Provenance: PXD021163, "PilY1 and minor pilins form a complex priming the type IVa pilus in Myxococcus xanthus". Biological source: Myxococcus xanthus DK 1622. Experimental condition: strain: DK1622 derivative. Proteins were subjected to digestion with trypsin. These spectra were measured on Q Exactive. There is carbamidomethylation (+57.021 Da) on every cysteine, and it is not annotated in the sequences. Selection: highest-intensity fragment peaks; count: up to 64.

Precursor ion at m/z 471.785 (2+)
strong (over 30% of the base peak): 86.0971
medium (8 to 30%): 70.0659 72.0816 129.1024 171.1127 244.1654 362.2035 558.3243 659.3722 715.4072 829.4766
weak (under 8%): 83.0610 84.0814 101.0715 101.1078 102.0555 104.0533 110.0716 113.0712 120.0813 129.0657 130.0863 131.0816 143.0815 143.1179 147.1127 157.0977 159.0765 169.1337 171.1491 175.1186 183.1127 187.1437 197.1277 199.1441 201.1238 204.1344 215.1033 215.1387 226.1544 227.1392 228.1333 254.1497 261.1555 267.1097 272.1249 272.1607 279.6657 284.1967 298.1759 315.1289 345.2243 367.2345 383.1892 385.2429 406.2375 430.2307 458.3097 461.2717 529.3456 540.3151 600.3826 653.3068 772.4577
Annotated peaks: 70.0659: imm P; 72.0816: imm V; 84.0814: imm K-NH3; 86.0971: imm L/I; 101.1078: imm K; 129.1024: y1-H2O; 130.0863: y1-NH3; 131.0816: internal TG-CO; 143.1179: a2; 147.1127: y1; 159.0765: internal TG; 169.1337: internal PV-CO; 171.1127: b2; 183.1127: internal VT-H2O; 187.1437: internal IT-CO; 197.1277: internal PV; 201.1238: internal VT; 204.1344: y2; 215.1387: internal IT; 254.1497: internal GIT-H2O; 261.1555: y3; 272.1607: internal GIT; 279.6657: y6²⁺; 284.1967: b3; 298.1759: internal TPV; 362.2035: y4; 367.2345: b4-H2O; 385.2429: b4; 406.2375: y9-H2O²⁺; 461.2717: y5; 540.3151: y6-H2O; 558.3243: y6; 659.3722: y7; 772.4577: y8; 829.4766: y9
ID: LGITPVTGGK (confident)
Formula: C42H75N11O13 | Bond coverage: 9 of 9 | Measured neutral mass: 941.555 Da | Order taken from the database: none